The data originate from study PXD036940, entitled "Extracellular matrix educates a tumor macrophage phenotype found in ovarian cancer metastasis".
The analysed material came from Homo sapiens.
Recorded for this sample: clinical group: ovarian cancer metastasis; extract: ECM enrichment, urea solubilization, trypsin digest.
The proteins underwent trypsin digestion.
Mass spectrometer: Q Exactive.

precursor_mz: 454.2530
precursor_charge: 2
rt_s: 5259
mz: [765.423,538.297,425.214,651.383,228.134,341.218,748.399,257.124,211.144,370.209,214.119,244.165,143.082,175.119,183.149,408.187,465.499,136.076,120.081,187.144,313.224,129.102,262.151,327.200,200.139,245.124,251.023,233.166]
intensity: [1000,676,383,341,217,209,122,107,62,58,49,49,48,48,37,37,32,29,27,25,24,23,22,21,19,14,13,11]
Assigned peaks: 175.119 [y1 +R], 262.151 [y2 +S], 425.214 [y3 +Y], 538.297 [y4 +L], 651.383 [y5 +L], 765.423 [y6 +N], 143.082 [b1 +[Carbamyl]-V], 257.124 [b2 +N], 370.209 [b3 +L], 245.124 [y2-NH3], 408.187 [y3-NH3], 748.399 [y6-NH3], 200.139 [internal NL-CO], 228.134 [internal NL], 341.218 [internal NLL], 136.076 [immonium Y]
Peptide call: [Carbamyl]-VNLLYSR
Estimated confidence: highly likely
Modifications: carbamylation on the N-terminus | Elemental formula: C40H66N12O12 | Theoretical neutral mass: 906.4923 Da | Cleavages seen: 6 of 6 | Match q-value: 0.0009 | From protein: Delta(3,5)-Delta(2,4)-dienoyl-CoA isomerase, mitochondrial (ECH1, Q13011) | Residues: 277-283 | Taxon: Homo sapiens | Precursor neutral mass: 906.491 Da